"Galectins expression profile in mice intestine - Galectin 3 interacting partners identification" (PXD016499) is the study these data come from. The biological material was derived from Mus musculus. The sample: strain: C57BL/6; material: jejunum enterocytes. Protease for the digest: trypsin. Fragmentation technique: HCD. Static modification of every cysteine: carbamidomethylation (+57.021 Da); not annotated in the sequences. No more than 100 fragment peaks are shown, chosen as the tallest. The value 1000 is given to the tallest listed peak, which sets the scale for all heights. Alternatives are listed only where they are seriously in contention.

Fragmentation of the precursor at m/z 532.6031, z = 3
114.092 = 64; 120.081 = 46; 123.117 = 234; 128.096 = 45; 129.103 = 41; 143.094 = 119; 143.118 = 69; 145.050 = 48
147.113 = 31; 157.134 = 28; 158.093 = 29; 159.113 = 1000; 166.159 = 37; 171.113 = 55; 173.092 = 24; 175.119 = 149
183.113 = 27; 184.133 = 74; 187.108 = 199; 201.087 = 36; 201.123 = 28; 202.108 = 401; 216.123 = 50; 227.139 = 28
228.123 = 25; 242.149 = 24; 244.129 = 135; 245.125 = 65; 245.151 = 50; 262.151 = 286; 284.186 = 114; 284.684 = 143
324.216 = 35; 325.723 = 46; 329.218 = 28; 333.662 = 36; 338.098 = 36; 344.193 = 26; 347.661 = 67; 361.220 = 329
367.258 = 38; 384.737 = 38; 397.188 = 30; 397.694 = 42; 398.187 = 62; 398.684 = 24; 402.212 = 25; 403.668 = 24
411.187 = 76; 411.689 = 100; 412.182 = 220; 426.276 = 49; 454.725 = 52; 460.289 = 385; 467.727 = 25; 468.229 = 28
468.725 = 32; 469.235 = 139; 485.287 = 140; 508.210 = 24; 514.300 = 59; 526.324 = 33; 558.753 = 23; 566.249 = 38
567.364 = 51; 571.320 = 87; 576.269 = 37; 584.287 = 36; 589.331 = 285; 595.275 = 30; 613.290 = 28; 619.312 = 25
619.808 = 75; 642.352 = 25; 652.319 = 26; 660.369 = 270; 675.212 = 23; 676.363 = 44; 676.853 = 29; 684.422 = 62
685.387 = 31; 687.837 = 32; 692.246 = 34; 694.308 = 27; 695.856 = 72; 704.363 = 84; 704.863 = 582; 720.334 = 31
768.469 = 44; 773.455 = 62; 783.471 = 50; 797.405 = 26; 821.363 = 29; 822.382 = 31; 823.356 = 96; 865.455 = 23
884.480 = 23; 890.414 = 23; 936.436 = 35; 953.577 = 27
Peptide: none found
Precursor neutral mass: 1594.787 Da